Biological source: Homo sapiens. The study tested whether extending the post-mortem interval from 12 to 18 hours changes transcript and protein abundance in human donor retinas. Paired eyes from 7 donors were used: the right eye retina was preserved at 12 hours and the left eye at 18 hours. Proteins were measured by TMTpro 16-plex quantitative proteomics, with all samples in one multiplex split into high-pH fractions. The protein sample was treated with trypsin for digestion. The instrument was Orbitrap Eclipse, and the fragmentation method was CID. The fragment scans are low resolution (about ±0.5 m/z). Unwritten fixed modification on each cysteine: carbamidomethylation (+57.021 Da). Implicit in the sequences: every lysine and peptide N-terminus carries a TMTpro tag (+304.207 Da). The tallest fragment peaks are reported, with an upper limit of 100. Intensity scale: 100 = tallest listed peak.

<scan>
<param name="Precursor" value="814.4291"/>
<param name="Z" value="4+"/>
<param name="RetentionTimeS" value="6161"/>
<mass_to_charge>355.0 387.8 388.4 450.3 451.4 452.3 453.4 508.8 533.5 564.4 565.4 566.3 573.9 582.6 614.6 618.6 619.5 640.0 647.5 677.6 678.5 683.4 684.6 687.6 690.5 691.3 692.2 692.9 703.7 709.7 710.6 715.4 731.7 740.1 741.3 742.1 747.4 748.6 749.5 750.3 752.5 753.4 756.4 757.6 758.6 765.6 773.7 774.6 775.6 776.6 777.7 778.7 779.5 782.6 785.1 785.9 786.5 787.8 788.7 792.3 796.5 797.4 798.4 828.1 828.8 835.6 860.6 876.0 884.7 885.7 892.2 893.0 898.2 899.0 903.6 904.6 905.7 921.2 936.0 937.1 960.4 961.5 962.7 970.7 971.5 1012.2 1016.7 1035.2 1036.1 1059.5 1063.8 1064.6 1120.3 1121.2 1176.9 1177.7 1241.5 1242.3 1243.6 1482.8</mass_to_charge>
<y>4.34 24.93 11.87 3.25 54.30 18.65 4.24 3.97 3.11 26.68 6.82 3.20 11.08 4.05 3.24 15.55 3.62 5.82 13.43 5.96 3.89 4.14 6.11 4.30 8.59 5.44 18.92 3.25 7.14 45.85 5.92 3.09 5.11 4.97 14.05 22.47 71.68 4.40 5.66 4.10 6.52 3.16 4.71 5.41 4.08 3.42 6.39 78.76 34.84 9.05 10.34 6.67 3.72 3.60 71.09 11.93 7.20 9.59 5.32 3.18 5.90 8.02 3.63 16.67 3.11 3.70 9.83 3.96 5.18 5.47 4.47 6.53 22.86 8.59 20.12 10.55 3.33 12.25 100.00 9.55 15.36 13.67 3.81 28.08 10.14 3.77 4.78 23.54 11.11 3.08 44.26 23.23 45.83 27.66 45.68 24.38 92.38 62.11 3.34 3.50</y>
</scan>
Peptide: YDAMALGNHEFDN[Deamidated]GVEGLIEPLLK (confidence 55%); alternatively YDAMALGN[Deamidated]HEFDNGVEGLIEPLLK (confidence 35%)
The fragments leave the site open.
Source protein: 5'-nucleotidase (NT5E, P21589) | Protein positions: 110-133
Peak identities (first sequence): [(451.4, "y1+"), (564.4, "y2+"), (677.6, "y3+"), (774.6, "y4+"), (387.8, "y4++"), (903.6, "y5+"), (1016.7, "y6+"), (508.8, "y6++"), (777.7, "b11++"), (921.2, "b14++"), (970.7, "b15++"), (1035.2, "b16++"), (1063.8, "b17++"), (1120.3, "b18++"), (1176.9, "b19++"), (1241.5, "b20++"), (452.3, "y1+ isotope"), (775.6, "y4+ isotope"), (904.6, "y5+ isotope")]